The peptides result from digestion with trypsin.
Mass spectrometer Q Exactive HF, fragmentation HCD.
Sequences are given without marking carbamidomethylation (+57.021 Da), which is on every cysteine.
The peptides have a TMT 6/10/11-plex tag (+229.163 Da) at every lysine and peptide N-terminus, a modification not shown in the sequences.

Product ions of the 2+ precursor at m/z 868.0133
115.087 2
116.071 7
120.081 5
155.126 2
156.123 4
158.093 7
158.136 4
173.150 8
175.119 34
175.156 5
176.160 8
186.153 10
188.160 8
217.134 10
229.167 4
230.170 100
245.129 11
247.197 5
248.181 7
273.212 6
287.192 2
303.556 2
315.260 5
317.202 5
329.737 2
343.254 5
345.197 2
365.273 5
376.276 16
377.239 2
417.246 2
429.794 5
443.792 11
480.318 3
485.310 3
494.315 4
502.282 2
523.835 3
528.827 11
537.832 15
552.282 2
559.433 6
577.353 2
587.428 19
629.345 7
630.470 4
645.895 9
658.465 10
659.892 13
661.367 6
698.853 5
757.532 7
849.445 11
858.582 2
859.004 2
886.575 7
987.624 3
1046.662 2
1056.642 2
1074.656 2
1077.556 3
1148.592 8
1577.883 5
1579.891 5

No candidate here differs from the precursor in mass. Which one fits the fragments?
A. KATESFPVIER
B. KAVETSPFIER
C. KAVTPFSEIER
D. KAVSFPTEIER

Option B. Matching b and y ions: 7 for A, 15 for B, 9 for C and 8 for D.

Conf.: almost certain, 99%
Labelled peaks: 230.170 [tag ion]; 175.119 [y1]; 587.428 [b1]; 537.832 [b6 2+]; 659.892 [b8 2+]; 849.445 [y7]; 528.827 [b6-H2O 2+]; 658.465 [b2]; 1148.592 [y10]; 886.575 [b4]; 158.093 [y1-NH3]; 757.532 [b3]; 559.433 [a1]; 661.367 [y5]; 120.081 [imm F]; 494.315 [b5 2+]; 630.470 [a2]; 987.624 [b5]; 485.310 [b5-H2O 2+]; 1077.556 [y9]; 577.353 [b7-H2O 2+]; 1056.642 [b6-H2O]; 858.582 [a4]; 1046.662 [a6]; 859.004 [precursor-H2O 2+]; 1074.656 [b6]; 417.246 [y3]